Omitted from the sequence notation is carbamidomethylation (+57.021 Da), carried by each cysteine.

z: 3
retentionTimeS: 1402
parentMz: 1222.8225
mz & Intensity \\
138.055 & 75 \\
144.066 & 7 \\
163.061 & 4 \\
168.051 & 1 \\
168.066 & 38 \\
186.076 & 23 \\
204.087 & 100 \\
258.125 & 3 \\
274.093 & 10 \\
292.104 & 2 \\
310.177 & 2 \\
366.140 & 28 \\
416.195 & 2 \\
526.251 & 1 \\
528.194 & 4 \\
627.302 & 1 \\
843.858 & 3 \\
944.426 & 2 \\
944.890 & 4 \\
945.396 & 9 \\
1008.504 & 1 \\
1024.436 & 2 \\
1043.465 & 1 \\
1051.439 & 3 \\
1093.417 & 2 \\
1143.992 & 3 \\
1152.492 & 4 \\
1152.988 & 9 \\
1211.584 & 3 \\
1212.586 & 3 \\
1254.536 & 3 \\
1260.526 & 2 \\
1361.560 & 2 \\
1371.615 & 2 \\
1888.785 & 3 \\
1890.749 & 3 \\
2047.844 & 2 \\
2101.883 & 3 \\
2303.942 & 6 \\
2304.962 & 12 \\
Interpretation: no confident match
Neutral mass: 3665.446 Da

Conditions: Sample source (organism): Homo sapiens. The sample: strain: HEK293T; material: recombinant protein purified from conditioned medium; genotype: wild type; protein: FBN1 C-terminal fragment. Digest: trypsin. Which instrument and fragmentation? Q Exactive and HCD.